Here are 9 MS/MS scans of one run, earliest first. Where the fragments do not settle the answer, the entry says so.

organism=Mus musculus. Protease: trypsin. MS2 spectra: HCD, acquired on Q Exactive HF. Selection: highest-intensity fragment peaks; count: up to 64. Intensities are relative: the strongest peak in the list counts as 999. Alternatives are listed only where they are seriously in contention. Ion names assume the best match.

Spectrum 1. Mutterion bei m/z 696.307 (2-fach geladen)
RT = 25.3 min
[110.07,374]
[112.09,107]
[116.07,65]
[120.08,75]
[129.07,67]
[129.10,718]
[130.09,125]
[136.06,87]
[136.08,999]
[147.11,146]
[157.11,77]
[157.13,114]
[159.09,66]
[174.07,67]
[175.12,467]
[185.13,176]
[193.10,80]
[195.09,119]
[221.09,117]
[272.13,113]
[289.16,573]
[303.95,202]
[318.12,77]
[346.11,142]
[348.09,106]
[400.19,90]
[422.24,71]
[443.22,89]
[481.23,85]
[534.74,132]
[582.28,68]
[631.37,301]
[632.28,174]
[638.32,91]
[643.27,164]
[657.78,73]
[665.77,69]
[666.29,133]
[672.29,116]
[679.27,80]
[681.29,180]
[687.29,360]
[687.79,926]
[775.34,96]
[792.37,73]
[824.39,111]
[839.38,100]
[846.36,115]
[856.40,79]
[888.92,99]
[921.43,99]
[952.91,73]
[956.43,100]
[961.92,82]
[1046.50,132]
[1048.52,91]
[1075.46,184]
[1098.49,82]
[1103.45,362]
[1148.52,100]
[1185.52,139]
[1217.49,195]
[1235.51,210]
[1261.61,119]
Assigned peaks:
m/z 110.07: Imm-H
m/z 112.09: Imm-R-NH3
m/z 157.11: y1-H2O
m/z 159.09: Imm-W
m/z 175.12: y1
m/z 195.09: b2
m/z 272.13: y2-NH3
m/z 289.16: y2
m/z 318.12: a3
m/z 346.11: b3
m/z 400.19: y3-H2O
m/z 643.27: y5-NH3
m/z 687.79: prec-NH3²⁺
m/z 1046.50: y8
m/z 1075.46: a9
m/z 1103.45: b9
m/z 1217.49: b10
Best match: HGESLWNQENR plus a sodium ion in place of a proton (+21.982 Da), site not determined 90%
Protein's organism: Mus musculus

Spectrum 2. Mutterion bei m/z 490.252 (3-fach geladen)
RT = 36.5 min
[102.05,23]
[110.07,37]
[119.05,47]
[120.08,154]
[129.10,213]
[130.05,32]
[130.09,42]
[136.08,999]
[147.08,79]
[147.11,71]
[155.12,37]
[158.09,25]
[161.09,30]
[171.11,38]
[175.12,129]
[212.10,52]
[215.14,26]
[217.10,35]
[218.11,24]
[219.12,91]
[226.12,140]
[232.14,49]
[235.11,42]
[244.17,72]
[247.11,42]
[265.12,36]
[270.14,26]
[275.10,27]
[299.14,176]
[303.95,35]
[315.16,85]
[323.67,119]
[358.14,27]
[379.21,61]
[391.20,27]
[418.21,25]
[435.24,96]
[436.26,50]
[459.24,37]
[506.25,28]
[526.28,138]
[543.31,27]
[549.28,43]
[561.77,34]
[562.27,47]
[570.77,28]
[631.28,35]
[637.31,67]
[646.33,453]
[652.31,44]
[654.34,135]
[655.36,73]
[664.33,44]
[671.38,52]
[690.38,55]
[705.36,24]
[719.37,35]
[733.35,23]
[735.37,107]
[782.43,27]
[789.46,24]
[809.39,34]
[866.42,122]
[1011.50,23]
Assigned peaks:
m/z 102.05: Imm-E
m/z 136.08: Imm-Y
m/z 158.09: y1-NH3
m/z 171.11: internal-LG
m/z 175.12: y1
m/z 212.10: internal-PN
m/z 323.67: y5²⁺
m/z 418.21: y3-NH3
m/z 435.24: y3
m/z 549.28: y4
m/z 646.33: y5
m/z 866.42: y7
Best match: VMEKLGYPNPYR selected as M+2 90%
Formula: C67H103N17O18S
Calculated monoisotopic mass: 1465.7388 Da
Protein's organism: Mus musculus

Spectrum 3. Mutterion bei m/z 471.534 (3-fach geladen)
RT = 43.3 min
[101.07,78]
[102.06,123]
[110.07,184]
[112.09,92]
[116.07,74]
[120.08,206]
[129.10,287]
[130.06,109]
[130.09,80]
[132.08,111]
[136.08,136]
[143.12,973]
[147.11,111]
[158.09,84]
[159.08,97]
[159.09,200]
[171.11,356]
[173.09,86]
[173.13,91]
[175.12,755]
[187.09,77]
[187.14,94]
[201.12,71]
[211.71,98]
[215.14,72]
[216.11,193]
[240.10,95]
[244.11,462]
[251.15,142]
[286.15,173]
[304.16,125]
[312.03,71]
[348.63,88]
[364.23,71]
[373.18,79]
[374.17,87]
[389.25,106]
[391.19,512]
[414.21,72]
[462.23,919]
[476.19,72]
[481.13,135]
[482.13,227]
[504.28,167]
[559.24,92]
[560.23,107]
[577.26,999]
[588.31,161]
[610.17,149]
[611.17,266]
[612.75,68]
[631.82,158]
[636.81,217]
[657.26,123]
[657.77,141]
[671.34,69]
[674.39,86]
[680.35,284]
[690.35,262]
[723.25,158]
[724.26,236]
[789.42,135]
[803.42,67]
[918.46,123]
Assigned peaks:
m/z 101.07: Imm-Q
m/z 102.06: Imm-E
m/z 112.09: Imm-R-NH3
m/z 143.12: a2
m/z 158.09: y1-NH3
m/z 159.08: internal-AS
m/z 171.11: b2
m/z 175.12: y1
m/z 286.15: y2-H2O
m/z 304.16: y2
m/z 373.18: y3-H2O
m/z 374.17: y3-NH3
m/z 391.19: y3
m/z 462.23: y4
m/z 481.13: b4
m/z 559.24: y5-H2O
m/z 560.23: y5-NH3
m/z 577.26: y5
m/z 610.17: b5
m/z 612.75: y10-H2O²⁺
m/z 657.26: y11²⁺
m/z 657.77: y11²⁺ 13C
m/z 690.35: y6
m/z 723.25: b6
m/z 803.42: y7
Best match: VAEQELLDASER, carrying an iron(III) ion in place of three protons (+52.911 Da) at an undetermined site 90%
Protein's organism: Mus musculus

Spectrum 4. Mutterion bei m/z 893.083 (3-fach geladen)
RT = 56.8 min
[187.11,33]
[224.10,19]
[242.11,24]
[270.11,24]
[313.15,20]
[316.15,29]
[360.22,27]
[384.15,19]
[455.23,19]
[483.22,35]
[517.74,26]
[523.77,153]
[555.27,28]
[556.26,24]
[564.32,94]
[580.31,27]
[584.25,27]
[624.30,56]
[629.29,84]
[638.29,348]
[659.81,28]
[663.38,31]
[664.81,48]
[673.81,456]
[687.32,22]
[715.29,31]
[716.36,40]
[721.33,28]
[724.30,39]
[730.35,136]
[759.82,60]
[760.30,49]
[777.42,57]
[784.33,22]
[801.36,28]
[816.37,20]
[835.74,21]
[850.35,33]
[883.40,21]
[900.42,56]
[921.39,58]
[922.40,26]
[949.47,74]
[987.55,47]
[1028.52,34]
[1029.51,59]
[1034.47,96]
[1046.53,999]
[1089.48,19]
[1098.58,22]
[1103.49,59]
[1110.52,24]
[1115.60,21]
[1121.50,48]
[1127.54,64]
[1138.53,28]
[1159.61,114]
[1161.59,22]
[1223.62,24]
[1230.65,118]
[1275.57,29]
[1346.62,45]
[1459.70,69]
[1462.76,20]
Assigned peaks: no assignments
Best match: no peptide assigned

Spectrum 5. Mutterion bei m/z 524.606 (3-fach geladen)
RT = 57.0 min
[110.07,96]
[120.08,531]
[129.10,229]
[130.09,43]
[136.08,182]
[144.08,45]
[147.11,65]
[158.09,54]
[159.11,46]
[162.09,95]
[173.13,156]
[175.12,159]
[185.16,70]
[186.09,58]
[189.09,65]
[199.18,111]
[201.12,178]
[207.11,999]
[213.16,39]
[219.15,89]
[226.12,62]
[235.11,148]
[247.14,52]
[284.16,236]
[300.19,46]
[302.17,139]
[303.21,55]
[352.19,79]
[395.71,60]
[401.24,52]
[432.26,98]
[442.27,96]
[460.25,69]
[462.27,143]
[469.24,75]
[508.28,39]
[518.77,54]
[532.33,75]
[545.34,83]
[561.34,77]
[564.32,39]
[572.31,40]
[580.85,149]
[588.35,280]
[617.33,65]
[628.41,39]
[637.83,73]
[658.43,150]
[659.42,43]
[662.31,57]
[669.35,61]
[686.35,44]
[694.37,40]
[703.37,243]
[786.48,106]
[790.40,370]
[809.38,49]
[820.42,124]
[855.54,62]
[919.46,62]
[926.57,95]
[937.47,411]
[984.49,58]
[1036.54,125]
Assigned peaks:
m/z 120.08: Imm-F
m/z 129.10: y1-H2O
m/z 130.09: y1-NH3
m/z 147.11: y1
m/z 173.13: internal-SL-CO
m/z 185.16: internal-LV-CO
m/z 189.09: internal-TS
m/z 201.12: internal-SL
m/z 207.11: a2
m/z 213.16: internal-LV
m/z 219.15: internal-VF-CO
m/z 235.11: b2
m/z 247.14: internal-VF
m/z 284.16: internal-TSL-H2O
m/z 300.19: internal-SLV
m/z 302.17: internal-TSL
m/z 303.21: y2
m/z 352.19: y6²⁺
m/z 395.71: y7²⁺
m/z 401.24: internal-TSLV
m/z 432.26: y3
m/z 469.24: y8²⁺
m/z 518.77: y9²⁺
m/z 588.35: y5
m/z 617.33: b6-H2O
m/z 669.35: y12²⁺
m/z 686.35: y6-NH3
m/z 703.37: y6
m/z 790.40: y7
m/z 919.46: y8-H2O
m/z 937.47: y8
m/z 1036.54: y9
Best match: SFTSLVFSN(deam)GVERK 99%
Formula: C70H110N18O23
Calculated monoisotopic mass: 1570.7991 Da
Protein's organism: Mus musculus

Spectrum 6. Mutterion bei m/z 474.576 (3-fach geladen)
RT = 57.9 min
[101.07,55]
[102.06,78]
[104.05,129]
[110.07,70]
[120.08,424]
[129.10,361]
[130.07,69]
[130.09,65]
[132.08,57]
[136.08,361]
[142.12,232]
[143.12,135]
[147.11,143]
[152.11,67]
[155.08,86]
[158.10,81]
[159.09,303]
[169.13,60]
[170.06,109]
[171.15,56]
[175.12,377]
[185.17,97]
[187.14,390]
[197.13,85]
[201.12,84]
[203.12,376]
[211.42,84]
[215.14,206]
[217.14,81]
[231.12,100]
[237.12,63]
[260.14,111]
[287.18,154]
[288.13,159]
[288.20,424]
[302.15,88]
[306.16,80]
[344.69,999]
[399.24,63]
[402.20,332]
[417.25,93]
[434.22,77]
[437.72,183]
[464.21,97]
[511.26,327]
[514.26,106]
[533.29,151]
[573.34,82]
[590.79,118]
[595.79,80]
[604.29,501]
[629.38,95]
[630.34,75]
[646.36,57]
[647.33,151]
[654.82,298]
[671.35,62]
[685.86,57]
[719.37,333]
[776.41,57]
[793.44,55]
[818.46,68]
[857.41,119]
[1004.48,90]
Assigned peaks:
m/z 102.06: Imm-E
m/z 120.08: Imm-F
m/z 159.09: Imm-W
m/z 175.12: y1
m/z 187.14: a2
m/z 197.13: b2-H2O
m/z 215.14: b2
m/z 260.14: internal-TW-CO
m/z 287.18: y4²⁺
m/z 288.13: internal-TW
m/z 288.20: y2
m/z 344.69: y5²⁺
m/z 399.24: y3-H2O
m/z 402.20: y6²⁺
m/z 417.25: y3
m/z 437.72: y7²⁺
m/z 511.26: y8²⁺
m/z 573.34: y4
m/z 595.79: y9-NH3²⁺
m/z 604.29: y9²⁺
m/z 654.82: y10²⁺
m/z 671.35: y5-NH3
m/z 857.41: y7-NH3
m/z 1004.48: y8-NH3
Best match: ITWFAN(deam)DRELR 99%
Formula: C64H96N18O19
Calculated monoisotopic mass: 1420.7099 Da
Protein's organism: Mus musculus

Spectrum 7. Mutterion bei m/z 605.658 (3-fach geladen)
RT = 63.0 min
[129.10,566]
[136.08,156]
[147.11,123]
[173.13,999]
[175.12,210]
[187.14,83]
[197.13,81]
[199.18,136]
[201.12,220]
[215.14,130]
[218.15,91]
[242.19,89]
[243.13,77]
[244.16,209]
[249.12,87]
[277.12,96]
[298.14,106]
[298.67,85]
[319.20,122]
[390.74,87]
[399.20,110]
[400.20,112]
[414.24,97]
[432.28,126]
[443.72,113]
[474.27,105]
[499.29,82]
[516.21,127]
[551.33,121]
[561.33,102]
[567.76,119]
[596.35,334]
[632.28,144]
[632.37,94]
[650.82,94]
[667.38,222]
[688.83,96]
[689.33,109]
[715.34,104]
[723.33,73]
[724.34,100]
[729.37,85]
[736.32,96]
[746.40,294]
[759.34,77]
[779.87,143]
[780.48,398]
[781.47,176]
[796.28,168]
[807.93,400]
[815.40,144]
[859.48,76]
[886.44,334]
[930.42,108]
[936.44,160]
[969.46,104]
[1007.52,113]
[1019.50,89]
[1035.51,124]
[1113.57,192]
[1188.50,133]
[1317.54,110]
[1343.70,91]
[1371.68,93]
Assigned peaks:
m/z 129.10: y1-H2O
m/z 147.11: y1
m/z 173.13: a2
m/z 201.12: b2
m/z 244.16: y2
m/z 298.67: y6²⁺
m/z 390.74: y8²⁺
m/z 499.29: y5
m/z 596.35: y6
m/z 667.38: y7
m/z 723.33: b7
m/z 807.93: y16²⁺
m/z 936.44: b9
m/z 1007.52: a10
m/z 1035.51: b10
Best match: SISGEINVNVIAPPSAPK with a sodium ion in place of a proton (+21.982 Da) (unlocalised) 90%
Protein's organism: Mus musculus

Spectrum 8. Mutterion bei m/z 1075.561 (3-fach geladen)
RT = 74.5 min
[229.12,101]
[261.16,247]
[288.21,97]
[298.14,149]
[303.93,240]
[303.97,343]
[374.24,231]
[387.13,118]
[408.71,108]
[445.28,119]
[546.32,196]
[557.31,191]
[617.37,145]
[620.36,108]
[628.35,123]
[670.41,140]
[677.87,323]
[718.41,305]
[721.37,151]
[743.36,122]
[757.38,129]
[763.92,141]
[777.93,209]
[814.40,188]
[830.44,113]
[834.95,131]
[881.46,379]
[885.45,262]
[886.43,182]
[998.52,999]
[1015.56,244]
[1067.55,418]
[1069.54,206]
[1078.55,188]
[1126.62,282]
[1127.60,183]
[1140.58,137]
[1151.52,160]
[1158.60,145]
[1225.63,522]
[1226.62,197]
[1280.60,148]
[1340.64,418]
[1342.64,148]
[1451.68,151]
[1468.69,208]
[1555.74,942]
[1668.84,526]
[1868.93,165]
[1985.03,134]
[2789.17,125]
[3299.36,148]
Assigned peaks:
m/z 229.12: internal-ID
m/z 261.16: y2
m/z 374.24: y3
m/z 445.28: y4
m/z 546.32: y5
m/z 557.31: b5
m/z 617.37: y6
m/z 620.36: b12²⁺
m/z 677.87: b13²⁺
m/z 718.41: y7
m/z 721.37: b14²⁺
m/z 743.36: b7
m/z 777.93: b15²⁺
m/z 814.40: b8
m/z 881.46: y8
m/z 885.45: b9
m/z 998.52: b10
m/z 1067.55: y9
m/z 1069.54: b21-H2O²⁺
m/z 1078.55: b21²⁺
m/z 1126.62: b11
m/z 1225.63: y11
m/z 1340.64: y12
m/z 1451.68: y13-NH3
m/z 1468.69: y13
m/z 1555.74: y14
m/z 1668.84: y15
m/z 1868.93: y17
Best match: IEGTRGEAALKIDSIISQDSAWYTATAINK selected as M+2 99%
Formula: C141H228N38O48
Calculated monoisotopic mass: 3221.6568 Da
Protein's organism: Mus musculus

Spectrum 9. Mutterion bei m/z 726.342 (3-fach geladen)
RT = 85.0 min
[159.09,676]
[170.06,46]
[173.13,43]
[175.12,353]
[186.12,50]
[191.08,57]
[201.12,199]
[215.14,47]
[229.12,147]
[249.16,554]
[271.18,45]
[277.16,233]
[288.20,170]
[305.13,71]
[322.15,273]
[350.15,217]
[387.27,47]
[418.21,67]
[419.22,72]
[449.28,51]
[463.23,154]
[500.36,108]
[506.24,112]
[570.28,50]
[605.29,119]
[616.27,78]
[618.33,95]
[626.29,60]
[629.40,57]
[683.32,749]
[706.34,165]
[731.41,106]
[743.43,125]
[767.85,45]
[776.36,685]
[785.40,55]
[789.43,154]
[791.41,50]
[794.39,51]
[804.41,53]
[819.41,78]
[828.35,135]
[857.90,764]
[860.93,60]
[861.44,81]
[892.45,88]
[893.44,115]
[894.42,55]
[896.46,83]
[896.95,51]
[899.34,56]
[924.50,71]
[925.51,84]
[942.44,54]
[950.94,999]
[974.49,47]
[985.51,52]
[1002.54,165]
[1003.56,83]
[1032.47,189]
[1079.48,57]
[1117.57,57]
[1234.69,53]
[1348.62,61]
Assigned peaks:
m/z 159.09: Imm-W
m/z 175.12: y1
m/z 249.16: a2
m/z 271.18: y2-NH3
m/z 277.16: b2
m/z 288.20: y2
m/z 322.15: internal-YW-CO
m/z 350.15: internal-YW
m/z 387.27: y3
m/z 463.23: b3
m/z 500.36: y4
m/z 626.29: b4
m/z 629.40: y5
m/z 683.32: y11²⁺
m/z 767.85: y12-NH3²⁺
m/z 776.36: y12²⁺
m/z 789.43: y6
m/z 857.90: y13²⁺
m/z 950.94: y14²⁺
m/z 985.51: y8-NH3
m/z 1002.54: y8
m/z 1032.47: y15²⁺
m/z 1117.57: y9
m/z 1348.62: y11-NH3
Best match: IYWYWPEDNVC(cam)ELVIR and a sodium ion in place of a proton (+21.982 Da), position not fixed by the fragments 90%
Protein's organism: Mus musculus